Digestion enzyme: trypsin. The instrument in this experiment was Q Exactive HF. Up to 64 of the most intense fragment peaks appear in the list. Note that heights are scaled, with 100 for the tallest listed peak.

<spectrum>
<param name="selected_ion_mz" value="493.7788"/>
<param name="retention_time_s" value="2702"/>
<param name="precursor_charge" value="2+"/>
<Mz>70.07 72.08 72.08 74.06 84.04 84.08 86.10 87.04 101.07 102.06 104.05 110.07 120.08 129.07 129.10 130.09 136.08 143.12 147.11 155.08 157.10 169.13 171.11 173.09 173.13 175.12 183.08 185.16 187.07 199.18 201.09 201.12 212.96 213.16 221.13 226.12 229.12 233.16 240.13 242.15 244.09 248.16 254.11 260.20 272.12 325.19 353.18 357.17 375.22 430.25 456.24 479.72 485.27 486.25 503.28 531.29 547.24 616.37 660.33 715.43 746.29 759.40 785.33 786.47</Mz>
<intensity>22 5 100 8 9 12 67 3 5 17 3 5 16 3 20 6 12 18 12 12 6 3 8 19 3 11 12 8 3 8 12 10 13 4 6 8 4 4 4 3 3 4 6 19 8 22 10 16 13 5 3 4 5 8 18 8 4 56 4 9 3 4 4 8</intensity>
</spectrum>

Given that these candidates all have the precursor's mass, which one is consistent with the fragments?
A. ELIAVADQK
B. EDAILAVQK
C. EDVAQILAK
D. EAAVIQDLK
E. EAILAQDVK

D, namely EAAVIQDLK. Matching b and y ions: 1 for A, 1 for B, 1 for C, 9 for D and 3 for E.

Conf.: high
Interpreted peaks: 72.08 -> immonium V, 86.10 -> immonium L/I, 616.37 -> y5, 129.10 -> y1-18, 173.09 -> a2, 260.20 -> y2, 503.28 -> y4, 143.12 -> AV-28 internal, 102.06 -> a1, 357.17 -> IQD internal, 375.22 -> y3, 183.08 -> b2-18, 201.09 -> b2, 147.11 -> y1, 84.08 -> immonium K-17, 353.18 -> b4-18, 201.12 -> DL-28 internal, 715.43 -> y6, 84.04 -> immonium E-18, 786.47 -> y7, 272.12 -> b3, 171.11 -> AV internal, 486.25 -> y4-17, 185.16 -> VI-28 internal, 130.09 -> y1-17, 254.11 -> b3-18, 485.27 -> p-17^2, 101.07 -> immonium Q, 229.12 -> DL internal, 213.16 -> VI internal, 456.24 -> VIQD internal, 244.09 -> QD internal, 242.15 -> IQ internal